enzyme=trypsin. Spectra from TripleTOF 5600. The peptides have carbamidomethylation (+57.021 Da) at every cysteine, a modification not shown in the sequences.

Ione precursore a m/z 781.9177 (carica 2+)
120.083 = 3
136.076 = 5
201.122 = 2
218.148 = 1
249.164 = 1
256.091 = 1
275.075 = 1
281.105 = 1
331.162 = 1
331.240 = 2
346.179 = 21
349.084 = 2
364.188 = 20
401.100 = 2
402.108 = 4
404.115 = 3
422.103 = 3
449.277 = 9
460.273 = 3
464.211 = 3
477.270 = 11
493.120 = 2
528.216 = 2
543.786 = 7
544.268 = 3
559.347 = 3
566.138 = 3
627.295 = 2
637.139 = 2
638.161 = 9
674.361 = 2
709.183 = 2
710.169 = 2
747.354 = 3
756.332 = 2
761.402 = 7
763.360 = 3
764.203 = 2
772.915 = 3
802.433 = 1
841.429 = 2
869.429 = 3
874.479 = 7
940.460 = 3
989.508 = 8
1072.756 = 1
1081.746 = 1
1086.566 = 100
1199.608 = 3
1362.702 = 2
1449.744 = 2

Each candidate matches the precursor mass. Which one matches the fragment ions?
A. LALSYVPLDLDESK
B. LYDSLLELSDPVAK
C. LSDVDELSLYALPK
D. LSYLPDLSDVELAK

Chosen: D (LSYLPDLSDVELAK).

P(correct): 99%
Fragment matches: 136.076 -> Imm-Y, 201.122 -> b2, 218.148 -> y2, 331.240 -> y3, 346.179 -> b3-H2O, 364.188 -> b3, 449.277 -> a4, 460.273 -> y4, 477.270 -> b4, 543.786 -> y10++, 559.347 -> y5, 627.295 -> internal PDLSDV, 674.361 -> y6, 761.402 -> y7, 772.915 -> p-H2O++, 802.433 -> b7, 874.479 -> y8, 989.508 -> y9, 1086.566 -> y10, 1362.702 -> y12, 1449.744 -> y13